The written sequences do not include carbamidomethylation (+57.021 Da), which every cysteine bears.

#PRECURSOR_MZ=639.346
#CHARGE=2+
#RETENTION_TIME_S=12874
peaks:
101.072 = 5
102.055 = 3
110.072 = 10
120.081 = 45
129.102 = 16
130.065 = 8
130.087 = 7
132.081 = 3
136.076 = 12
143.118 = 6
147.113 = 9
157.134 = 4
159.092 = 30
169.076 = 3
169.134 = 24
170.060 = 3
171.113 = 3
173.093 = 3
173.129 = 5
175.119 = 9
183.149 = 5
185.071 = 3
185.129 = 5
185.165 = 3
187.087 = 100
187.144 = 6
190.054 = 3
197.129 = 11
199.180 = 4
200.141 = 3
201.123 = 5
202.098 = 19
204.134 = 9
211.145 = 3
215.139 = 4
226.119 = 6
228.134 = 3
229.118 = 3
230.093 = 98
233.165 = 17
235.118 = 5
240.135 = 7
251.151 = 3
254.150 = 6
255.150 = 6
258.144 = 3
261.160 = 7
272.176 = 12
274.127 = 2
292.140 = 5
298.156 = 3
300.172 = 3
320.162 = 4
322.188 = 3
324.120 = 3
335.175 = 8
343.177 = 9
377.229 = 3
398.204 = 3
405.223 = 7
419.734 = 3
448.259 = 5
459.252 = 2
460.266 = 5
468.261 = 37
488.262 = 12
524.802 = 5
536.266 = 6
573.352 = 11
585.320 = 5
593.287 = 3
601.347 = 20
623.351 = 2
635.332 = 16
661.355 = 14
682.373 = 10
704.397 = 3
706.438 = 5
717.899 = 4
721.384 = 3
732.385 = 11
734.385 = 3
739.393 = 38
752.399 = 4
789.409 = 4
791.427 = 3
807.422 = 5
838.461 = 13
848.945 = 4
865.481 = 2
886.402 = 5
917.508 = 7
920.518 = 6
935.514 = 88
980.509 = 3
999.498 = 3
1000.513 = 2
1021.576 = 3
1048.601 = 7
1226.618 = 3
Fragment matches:
immonium H 110.072
y(1)-H2O+ 129.102
y(1)-NH3+ 130.087
y(1)+ 147.113
immonium W 159.092
int. PV-CO 169.134
int. LP-CO 183.149
int. PV 197.129
a(1)+ 202.098
y(2)+ 204.134
int. LP 211.145
b(1)+ 230.093
int. PH 235.118
int. HI 251.151
int. PVG 254.150
int. GPH 292.140
y(3)+ 335.175
b(2)+ 343.177
int. GPHI 405.223
y(8)++ 419.734
y(4)+ 448.259
y(9)++ 468.261
int. PVGPH 488.262
y(10)++ 524.802
int. PHIMG 536.266
y(5)+ 585.320
int. PVGPHI 601.347
y(6)+ 682.373
y(7)+ 739.393
y(8)+ 838.461
y(9)+ 935.514
y(10)+ 1048.601
Interpretation: [+43.0058]-WLPVGPHIMGK (confidence 99%)
Modified residues: carbamylation on the N-terminus; Elemental formula: C60H92N16O13S; Calculated mass: 1276.6750 Da; Matched intensity: 53%; Organism: Homo sapiens; Observed mass: 1276.677 Da; Stretches of unproven order: none

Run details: Source organism: Homo sapiens. Sample details: material: cell line; strain: SNU119. Cleaved with trypsin. Spectra were acquired by HCD fragmentation.